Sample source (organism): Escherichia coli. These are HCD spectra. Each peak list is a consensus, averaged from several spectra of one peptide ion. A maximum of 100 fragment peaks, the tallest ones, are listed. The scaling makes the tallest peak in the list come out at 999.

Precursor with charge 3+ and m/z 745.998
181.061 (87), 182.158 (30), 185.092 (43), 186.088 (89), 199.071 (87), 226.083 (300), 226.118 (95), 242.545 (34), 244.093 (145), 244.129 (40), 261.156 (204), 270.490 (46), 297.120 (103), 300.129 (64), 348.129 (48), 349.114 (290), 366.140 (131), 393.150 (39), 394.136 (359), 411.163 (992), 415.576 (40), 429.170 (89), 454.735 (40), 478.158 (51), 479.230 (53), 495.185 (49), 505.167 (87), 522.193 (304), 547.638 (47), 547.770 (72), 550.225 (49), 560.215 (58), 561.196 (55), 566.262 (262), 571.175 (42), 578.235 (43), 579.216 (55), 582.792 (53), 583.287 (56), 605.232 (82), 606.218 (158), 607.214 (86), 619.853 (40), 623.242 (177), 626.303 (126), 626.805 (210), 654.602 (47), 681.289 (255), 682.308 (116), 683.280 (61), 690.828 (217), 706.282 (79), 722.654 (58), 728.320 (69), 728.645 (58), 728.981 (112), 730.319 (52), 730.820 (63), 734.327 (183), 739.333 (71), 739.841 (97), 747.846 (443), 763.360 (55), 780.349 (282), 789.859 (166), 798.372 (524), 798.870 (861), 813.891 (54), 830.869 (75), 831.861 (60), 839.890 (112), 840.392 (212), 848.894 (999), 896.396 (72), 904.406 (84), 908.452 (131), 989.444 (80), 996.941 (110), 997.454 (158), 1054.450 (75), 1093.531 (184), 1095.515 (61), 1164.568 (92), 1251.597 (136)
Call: E(-18.01)NN(+0.98)AQTTNESAGQKVDSSMNK (confidence 85%) or E(-18.01)N(+0.98)NAQTTNESAGQKVDSSMNK (confidence 15%)
Too few site-determining ions to place the modification firmly.
Modifications: cyclisation to pyroglutamate on E1 and deamidation on N3
Formula: C87H142N28O39S
Monoisotopic mass: 2234.9710 Da
Share of listed intensity explained: 62%
Bond coverage: 14 of 20
Protein: Osmotically-inducible protein Y (osmY, P0AFH8)
Protein positions: 29-49
Residues whose order the peaks leave open: E1-N2, N3-Q5, G12-Q13, S18-M19, N20-K21
Fragment assignments (best match): y16^2 848.894 | y15^2 M+1 798.870 | y15^2 798.372 | y14^2 747.846 | b4-H2O 394.136 | b5-H2O 522.193 | b2 226.083 | y7 780.349 | y5 566.262 | y6 681.289 | y13^2 690.828 | y16-NH3^2 840.392 | y2 261.156 | y10 1093.531 | b6-H2O 623.242 | y15-NH3^2 789.859 | y19-NH3^2 997.454 | internal-NE 244.093 | y12 1251.597 | y8 908.452 | y12^2 626.303 | y13-NH3^2 682.308 | y16-H2O^2 839.890 | y19-H2O^2 996.941 | y14-NH3^2 M+1 739.841 | y11 1164.568 | internal-NN(+0.98)AQ 429.170 | internal-GQ 186.088 | y17-NH3^2 904.406 | y14-NH3^2 739.333 | y11^2 M+1 583.287 | y4 479.230 | y11^2 582.792 | y2-NH3 244.129 | y8^2 454.735